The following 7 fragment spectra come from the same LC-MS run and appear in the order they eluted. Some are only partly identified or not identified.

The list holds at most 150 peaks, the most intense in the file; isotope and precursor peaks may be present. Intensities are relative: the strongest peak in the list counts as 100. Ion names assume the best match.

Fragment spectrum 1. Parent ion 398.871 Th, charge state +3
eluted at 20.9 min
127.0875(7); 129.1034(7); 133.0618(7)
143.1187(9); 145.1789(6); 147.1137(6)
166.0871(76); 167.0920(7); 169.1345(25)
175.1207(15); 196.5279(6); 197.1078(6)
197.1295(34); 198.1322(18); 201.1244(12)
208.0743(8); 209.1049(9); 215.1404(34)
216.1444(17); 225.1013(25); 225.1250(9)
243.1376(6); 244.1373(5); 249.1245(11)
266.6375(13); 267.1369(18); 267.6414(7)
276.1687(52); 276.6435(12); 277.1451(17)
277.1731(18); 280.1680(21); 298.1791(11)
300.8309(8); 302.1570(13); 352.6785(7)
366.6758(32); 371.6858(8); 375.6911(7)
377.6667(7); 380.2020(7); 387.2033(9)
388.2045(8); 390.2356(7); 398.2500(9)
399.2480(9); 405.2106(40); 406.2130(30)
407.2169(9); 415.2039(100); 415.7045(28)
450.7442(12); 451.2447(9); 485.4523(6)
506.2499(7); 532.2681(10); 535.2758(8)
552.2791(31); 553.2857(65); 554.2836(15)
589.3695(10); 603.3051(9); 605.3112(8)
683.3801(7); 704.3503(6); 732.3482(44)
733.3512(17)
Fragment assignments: 166.0871 = y1 +F, 267.1369 = y2 +T, 225.1013 = b2 +SH, 532.2681 = b5 +GIH, 266.6375 = b5²⁺, 603.3051 = b6 +A, 302.1570 = b6²⁺, 732.3482 = b7 +E, 366.6758 = b7²⁺, 415.2039 = b8²⁺ +P, 249.1245 = y2-H2O, 197.1078 = a2, 704.3503 = a7, 280.1680 = internal-PVT-H2O, 298.1791 = internal-PVT, 167.0920 = y1 iso1, 415.7045 = b8²⁺ iso1, 733.3512 = b7 iso1
Suggested sequence: SHGIHAEPVTF, probability 99%
Calculated monoisotopic mass: 1193.5829 Da | Protein's organism: Methylocapsa palsarum

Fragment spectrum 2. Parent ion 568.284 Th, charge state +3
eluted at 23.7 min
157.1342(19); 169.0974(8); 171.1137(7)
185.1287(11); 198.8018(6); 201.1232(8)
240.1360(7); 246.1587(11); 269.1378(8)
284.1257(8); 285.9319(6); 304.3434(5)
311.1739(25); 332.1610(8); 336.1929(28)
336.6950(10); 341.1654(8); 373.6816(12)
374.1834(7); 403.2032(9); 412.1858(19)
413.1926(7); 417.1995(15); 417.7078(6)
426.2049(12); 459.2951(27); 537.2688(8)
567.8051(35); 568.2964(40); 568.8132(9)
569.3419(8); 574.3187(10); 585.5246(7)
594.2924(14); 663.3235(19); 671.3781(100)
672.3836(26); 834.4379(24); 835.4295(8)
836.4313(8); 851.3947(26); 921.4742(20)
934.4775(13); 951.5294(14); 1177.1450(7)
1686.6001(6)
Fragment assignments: none
Suggested sequence: no peptide assigned

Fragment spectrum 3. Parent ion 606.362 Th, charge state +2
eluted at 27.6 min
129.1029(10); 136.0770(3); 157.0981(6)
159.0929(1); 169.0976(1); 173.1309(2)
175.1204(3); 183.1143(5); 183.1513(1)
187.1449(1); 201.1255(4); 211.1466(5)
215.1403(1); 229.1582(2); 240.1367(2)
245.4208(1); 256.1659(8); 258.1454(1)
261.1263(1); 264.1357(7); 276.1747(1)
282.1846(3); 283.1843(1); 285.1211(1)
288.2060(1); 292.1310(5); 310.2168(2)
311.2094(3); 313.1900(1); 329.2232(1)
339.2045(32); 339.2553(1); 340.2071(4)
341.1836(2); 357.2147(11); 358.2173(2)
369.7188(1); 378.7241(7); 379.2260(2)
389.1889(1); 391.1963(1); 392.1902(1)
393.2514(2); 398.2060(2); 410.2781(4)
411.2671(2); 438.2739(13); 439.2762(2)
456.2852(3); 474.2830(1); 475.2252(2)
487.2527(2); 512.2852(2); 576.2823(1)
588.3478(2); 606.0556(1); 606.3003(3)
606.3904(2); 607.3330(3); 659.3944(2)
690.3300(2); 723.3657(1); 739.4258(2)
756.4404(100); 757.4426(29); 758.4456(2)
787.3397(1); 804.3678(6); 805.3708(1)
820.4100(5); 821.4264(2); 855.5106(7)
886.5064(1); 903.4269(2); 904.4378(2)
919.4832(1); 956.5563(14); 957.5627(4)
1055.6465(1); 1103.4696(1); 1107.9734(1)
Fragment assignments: 175.1204 = y1 +R, 588.3478 = y4 +K[Carbamidomethyl]VE, 659.3944 = y5 +A, 756.4404 = y6 +P, 378.7241 = y6²⁺, 855.5106 = y7 +V, 357.2147 = b3 +KLD, 456.2852 = b4 +V, 369.7188 = y6-H2O²⁺, 339.2045 = b3-H2O, 438.2739 = b4-H2O, 329.2232 = a3, 169.0976 = internal-PA, 340.2071 = b3-H2O iso1, 358.2173 = b3 iso1, 379.2260 = y6²⁺ iso1, 439.2762 = b4-H2O iso1, 757.4426 = y6 iso1, 758.4456 = y6 iso2
Suggested sequence: KLDVPAK[Carbamidomethyl]VER, probability 45% or KLDVPAKVE[Carbamidomethyl]R, probability 30% or anything else, probability 25%

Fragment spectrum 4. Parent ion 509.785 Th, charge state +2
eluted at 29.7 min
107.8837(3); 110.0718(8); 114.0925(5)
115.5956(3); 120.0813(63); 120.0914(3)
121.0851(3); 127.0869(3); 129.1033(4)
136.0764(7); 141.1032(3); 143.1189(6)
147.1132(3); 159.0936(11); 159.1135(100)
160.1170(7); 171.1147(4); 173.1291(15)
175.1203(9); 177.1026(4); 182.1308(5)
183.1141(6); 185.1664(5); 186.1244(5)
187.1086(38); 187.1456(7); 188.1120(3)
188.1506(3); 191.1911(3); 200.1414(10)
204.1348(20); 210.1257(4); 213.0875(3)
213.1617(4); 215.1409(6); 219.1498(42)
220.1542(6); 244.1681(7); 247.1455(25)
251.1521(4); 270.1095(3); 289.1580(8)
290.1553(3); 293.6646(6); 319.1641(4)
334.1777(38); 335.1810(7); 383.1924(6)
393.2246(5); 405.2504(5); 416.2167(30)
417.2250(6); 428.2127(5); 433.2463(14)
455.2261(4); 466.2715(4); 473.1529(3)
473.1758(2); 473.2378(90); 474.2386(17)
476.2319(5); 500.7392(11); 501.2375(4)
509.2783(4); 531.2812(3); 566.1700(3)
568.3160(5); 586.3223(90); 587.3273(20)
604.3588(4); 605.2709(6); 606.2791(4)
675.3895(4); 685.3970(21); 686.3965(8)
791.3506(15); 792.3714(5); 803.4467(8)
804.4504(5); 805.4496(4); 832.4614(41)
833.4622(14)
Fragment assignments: 204.1348 = y1 +K[Carbamidomethyl], 319.1641 = y2 +D, 416.2167 = y3 +P, 473.2378 = y4 +G, 586.3223 = y5 +I, 293.6646 = y5²⁺, 685.3970 = y6 +V, 832.4614 = y7 +F, 466.2715 = y8²⁺ +V, 187.1086 = b2 +SV, 334.1777 = b3 +F, 433.2463 = b4 +V, 186.1244 = y1-H2O, 455.2261 = y4-H2O, 568.3160 = y5-H2O, 159.1135 = a2, 405.2504 = a4, 143.1189 = internal-IG-CO, 171.1147 = internal-IG, 185.1664 = internal-VI-CO, 213.0875 = internal-PD, 213.1617 = internal-VI, 219.1498 = internal-VF-CO, 247.1455 = internal-VF, 270.1095 = internal-GPD, 383.1924 = internal-IGPD, 120.0813 = F immonium, 121.0851 = F immonium iso1, 160.1170 = a2 iso1, 188.1120 = b2 iso1, 220.1542 = internal-VF-CO iso1, 335.1810 = b3 iso1, 474.2386 = y4 iso1, 587.3273 = y5 iso1, 686.3965 = y6 iso1, 833.4622 = y7 iso1
Suggested sequence: SVFVIGPDK[Carbamidomethyl], probability 50% or SVFVIGPD[Carbamidomethyl]K, probability 25% or anything else, probability 25%

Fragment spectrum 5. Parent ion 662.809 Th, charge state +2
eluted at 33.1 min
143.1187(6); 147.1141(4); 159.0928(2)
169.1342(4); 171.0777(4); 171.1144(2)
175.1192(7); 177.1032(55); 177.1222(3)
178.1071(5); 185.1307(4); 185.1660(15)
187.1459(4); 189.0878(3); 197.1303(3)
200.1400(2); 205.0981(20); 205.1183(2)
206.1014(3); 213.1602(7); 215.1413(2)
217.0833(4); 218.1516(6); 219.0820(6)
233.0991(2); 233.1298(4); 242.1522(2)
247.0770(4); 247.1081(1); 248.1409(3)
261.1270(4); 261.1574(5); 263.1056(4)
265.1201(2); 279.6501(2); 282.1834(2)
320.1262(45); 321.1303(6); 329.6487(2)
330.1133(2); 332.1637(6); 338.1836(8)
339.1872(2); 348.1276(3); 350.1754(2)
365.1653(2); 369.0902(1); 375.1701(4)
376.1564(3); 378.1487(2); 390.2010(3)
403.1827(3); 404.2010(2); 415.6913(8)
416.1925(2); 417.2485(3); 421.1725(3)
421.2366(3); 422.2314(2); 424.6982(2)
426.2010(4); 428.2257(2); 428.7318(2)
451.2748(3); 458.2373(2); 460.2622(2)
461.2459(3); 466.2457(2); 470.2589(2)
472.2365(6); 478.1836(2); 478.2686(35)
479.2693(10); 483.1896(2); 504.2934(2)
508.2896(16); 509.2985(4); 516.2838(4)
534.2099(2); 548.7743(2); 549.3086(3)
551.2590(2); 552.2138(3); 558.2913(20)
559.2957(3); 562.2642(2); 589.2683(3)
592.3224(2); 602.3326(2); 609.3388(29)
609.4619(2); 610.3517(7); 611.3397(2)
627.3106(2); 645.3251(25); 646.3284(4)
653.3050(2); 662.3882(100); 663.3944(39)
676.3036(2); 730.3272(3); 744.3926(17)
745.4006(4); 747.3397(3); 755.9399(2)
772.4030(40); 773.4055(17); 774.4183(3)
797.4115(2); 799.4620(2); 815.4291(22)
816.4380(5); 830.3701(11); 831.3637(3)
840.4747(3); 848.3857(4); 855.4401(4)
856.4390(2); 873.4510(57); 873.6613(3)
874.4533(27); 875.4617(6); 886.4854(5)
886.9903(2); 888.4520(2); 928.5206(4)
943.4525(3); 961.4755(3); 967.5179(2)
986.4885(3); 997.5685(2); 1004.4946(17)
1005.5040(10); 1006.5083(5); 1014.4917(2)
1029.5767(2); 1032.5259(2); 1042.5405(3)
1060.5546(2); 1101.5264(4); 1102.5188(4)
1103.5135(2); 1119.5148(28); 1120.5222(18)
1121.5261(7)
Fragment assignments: 175.1192 = y1 +R, 338.1836 = y2 +Y, 508.2896 = y4 +GI, 609.3388 = y5 +T, 772.4030 = y6 +Y, 873.4510 = y7 +T, 1004.4946 = y8 +M, 1119.5148 = y9 +D, 205.0981 = b2 +GF, 320.1262 = b3 +D, 552.2138 = b5 +MT, 855.4401 = y7-H2O, 428.2257 = y7-H2O²⁺, 986.4885 = y8-H2O, 551.2590 = y9-H2O²⁺, 534.2099 = b5-H2O, 177.1032 = a2, 653.3050 = parent-H2O²⁺, 143.1187 = internal-GI-CO, 171.1144 = internal-GI, 219.0820 = internal-DM-CO, 247.0770 = internal-DM, 247.1081 = internal-TY-H2O, 263.1056 = internal-FD, 265.1201 = internal-TY, 178.1071 = a2 iso1, 206.1014 = b2 iso1, 321.1303 = b3 iso1, 339.1872 = y2 iso1, 428.7318 = y7-H2O²⁺ iso1, 773.4055 = y6 iso1, 856.4390 = y7-H2O iso1, 874.4533 = y7 iso1, 875.4617 = y7 iso2, 1005.5040 = y8 iso1, 1006.5083 = y8 iso2, 1120.5222 = y9 iso1, 1121.5261 = y9 iso2
Suggested sequence: GFDMTYTGIYR isolated at M+1, probability 99%
Calculated monoisotopic mass: 1322.5965 Da | Protein's organism: Methylocapsa palsarum

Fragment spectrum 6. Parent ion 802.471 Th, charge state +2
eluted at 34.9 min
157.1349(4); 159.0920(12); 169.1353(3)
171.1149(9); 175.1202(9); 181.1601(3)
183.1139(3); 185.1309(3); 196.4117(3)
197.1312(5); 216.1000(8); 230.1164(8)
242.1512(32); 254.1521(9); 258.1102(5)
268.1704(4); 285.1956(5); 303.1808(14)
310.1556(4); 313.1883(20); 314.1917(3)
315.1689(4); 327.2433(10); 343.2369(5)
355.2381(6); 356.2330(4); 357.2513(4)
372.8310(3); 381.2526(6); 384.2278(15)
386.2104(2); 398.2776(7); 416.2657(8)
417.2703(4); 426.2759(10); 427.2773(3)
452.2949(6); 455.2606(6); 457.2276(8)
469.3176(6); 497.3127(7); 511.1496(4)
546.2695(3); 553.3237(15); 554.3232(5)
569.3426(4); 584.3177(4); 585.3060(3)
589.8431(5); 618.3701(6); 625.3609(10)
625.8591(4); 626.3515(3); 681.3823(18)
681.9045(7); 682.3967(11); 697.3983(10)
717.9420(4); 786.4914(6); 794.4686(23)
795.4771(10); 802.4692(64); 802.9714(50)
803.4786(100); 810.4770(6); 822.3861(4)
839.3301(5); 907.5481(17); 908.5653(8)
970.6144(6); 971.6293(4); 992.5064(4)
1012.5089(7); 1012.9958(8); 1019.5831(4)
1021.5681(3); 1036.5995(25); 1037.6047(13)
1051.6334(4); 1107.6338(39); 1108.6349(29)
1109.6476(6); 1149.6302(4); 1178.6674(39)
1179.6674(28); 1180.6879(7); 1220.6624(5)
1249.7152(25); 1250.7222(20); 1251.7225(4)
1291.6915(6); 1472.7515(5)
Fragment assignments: 175.1202 = y1 +R, 303.1808 = y3 +GA, 416.2657 = y4 +I, 553.3237 = y5 +H, 681.3823 = y6 +Q, 794.4686 = y7 +I, 907.5481 = y8 +I, 1036.5995 = y9 +E, 1107.6338 = y10 +A, 1178.6674 = y11 +A, 589.8431 = y11²⁺, 1249.7152 = y12 +A, 625.3609 = y12²⁺, 681.9045 = y13²⁺ +L, 171.1149 = b2 +LG, 242.1512 = b3 +A, 355.2381 = b4 +L, 426.2759 = b5 +A, 497.3127 = b6 +A, 697.3983 = b8 +AE, 810.4770 = b9 +I, 1051.6334 = b11 +IQ, 1019.5831 = y9-NH3, 327.2433 = a4, 398.2776 = a5, 469.3176 = a6, 157.1349 = internal-AL-CO, 185.1309 = internal-AL, 313.1883 = internal-GALA, 314.1917 = internal-GALA iso1, 417.2703 = y4 iso1, 427.2773 = b5 iso1, 554.3232 = y5 iso1, 625.8591 = y12²⁺ iso1, 795.4771 = y7 iso1, 1037.6047 = y9 iso1, 1108.6349 = y10 iso1, 1109.6476 = y10 iso2, 1179.6674 = y11 iso1, 1250.7222 = y12 iso1, 1251.7225 = y12 iso2
Suggested sequence: LGALAAAEIIQHIGAR, probability 99%
Calculated monoisotopic mass: 1602.9206 Da | Protein's organism: Methylocapsa palsarum

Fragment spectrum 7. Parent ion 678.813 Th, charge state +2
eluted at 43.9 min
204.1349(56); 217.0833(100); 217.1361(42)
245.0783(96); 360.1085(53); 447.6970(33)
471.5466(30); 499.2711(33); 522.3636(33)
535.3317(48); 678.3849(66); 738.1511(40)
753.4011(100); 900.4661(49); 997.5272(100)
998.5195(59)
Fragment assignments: none
Suggested sequence: none found

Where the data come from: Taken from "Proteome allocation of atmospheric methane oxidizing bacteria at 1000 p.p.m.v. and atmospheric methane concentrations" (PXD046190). The study's record names Methylocystis rosea SV97 and Methylocapsa palsarum. The study asks how atmospheric methane-oxidizing bacteria adjust their proteome to grow on air. Filter cultures of three strains (Methylocapsa gorgona MG08, Methylocystis rosea SV97, Methylocapsa palsarum NE2) were grown on air (~1.9 p.p.m.v. CH4) for seven months or on ~1000 p.p.m.v. CH4 in air for two weeks. Their proteomes were compared by label-free LC-MS/MS. Sample conditions: strain: MG08; material: cells from filter culture. Digestion enzyme: trypsin. Acquisition: HCD on Orbitrap Exploris 480.